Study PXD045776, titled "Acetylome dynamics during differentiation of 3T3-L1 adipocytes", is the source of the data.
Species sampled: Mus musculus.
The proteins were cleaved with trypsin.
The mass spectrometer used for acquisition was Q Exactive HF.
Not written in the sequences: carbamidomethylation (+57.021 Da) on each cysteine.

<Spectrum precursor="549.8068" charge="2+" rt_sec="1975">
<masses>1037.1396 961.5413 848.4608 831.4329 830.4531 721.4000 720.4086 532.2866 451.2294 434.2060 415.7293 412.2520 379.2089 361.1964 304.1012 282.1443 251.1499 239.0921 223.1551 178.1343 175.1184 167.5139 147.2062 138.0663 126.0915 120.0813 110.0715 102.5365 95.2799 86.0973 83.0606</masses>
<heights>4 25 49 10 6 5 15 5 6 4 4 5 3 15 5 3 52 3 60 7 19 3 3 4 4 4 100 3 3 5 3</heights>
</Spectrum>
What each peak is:
| m/z | ion |
|---|---|
| 175.1184 | y1 |
| 451.2294 | y3 |
| 720.4086 | y5 |
| 848.4608 | y6 |
| 961.5413 | y7 |
| 251.1499 | b2 |
| 379.2089 | b3 |
| 434.2060 | y3-NH3 |
| 830.4531 | y6-H2O |
| 831.4329 | y6-NH3 |
| 415.7293 | y6-H2O^2 |
| 361.1964 | b3-H2O |
| 532.2866 | b4-NH3 |
| 223.1551 | a2 |
| 412.2520 | internal LQK[+42.0106] |
| 86.0973 | L/I immonium |
| 110.0715 | H immonium |
| 120.0813 | F immonium |
| 126.0915 | K(ac)-NH3 immonium |
Putative peptide: HLQK[+42.0106]VFER
Estimated confidence: confident, 99%
Modifications: acetylation on K4 | Chemical formula: C50H79N15O13 | Theoretical neutral mass: 1097.5982 Da | Protein: Annexin A2 (Anxa2, P07356) | Position in protein: 224-231 | Peptide ends: one end was not made by the enzyme | Order taken from the database: K4-V5, F6-E7